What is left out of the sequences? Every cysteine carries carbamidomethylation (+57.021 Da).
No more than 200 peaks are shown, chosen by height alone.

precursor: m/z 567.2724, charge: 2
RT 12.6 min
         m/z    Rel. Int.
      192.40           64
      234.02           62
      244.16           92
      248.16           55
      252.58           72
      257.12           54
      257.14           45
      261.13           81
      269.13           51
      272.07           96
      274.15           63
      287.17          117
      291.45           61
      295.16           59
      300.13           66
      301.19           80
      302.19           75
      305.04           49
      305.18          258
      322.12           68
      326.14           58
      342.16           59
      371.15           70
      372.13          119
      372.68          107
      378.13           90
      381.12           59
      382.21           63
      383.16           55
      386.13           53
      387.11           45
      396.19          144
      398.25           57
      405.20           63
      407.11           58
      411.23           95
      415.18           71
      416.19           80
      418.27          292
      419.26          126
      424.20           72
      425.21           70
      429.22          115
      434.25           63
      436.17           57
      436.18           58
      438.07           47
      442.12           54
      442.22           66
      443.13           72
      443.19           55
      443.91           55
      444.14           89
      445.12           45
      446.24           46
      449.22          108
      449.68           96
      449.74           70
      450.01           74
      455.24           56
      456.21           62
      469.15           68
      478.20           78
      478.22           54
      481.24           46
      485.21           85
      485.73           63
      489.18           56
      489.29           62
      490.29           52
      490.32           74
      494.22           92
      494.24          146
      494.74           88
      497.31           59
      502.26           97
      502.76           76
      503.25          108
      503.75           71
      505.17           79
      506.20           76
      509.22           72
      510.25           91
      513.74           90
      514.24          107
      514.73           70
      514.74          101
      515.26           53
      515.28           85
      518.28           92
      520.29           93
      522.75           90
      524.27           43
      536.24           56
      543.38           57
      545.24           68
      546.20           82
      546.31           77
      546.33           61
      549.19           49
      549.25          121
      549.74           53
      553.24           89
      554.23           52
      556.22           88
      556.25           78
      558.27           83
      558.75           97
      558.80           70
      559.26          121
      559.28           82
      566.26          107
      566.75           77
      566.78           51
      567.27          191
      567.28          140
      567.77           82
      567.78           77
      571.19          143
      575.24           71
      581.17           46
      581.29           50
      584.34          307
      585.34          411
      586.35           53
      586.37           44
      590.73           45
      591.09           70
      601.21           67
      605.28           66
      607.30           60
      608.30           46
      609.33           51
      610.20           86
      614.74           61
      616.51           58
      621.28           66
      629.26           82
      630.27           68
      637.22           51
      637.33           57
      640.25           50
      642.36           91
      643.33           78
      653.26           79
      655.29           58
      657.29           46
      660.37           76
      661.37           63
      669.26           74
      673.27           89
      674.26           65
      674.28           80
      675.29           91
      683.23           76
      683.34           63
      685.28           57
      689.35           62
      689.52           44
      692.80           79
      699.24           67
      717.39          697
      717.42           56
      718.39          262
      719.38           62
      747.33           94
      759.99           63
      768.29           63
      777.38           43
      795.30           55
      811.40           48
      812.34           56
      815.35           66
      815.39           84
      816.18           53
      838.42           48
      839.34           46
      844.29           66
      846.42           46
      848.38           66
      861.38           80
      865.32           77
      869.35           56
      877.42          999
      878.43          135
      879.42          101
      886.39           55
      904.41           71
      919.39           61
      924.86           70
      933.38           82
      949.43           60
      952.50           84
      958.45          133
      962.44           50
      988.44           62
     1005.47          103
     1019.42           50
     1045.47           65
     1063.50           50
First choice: AGQCGNQIGTK
Probability: 0.99
Modified residues: only the fixed ones | Molecular formula: C44H76N16O17S | Calculated mass: 1132.5295 Da | Matched intensity: 28% | Protein match: Tubulin beta-6 chain (TUBB6, Q9BUF5) | Protein positions: 9-19 | Organism: Homo sapiens | Termini: one end was not made by the enzyme | Residues whose order the peaks leave open: A1-G2, T10-K11
Peak annotations: 248.16 is y(2) +TK, 305.18 is y(3) +G, 418.27 is y(4) +I, 546.31 is y(5) +Q, 660.37 is y(6) +N, 717.39 is y(7) +G, 877.42 is y(8) +C, 1005.47 is y(9) +Q, 503.25 is y(9)++, 257.12 is b(3) +AGQ, 886.39 is b(9), 287.17 is y(3)-H2O, 642.36 is y(6)-H2O, 643.33 is y(6)-NH3, 988.44 is y(9)-NH3, 494.24 is y(9)-H2O++, 1045.47 is y(10)-NH3, 522.75 is y(10)-H2O++, 571.19 is b(6)-NH3, 699.24 is b(7)-NH3, 812.34 is b(8)-NH3, 869.35 is b(9)-NH3, 558.27 is p-H2O++, 558.75 is p-NH3++, 567.27 is p++, 494.74 is y(9)-H2O++ isotope, 567.77 is p++ isotope, 661.37 is y(6) isotope, 718.39 is y(7) isotope, 878.43 is y(8) isotope

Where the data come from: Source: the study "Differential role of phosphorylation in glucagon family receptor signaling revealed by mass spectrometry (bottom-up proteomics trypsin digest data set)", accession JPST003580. Sample origin: Homo sapiens. Experimental condition: strain: FreeStyle 293-F; material: cells; treatment: glucagon (1-29); dose: 1 µM; time: 10 min. Digestion: trypsin.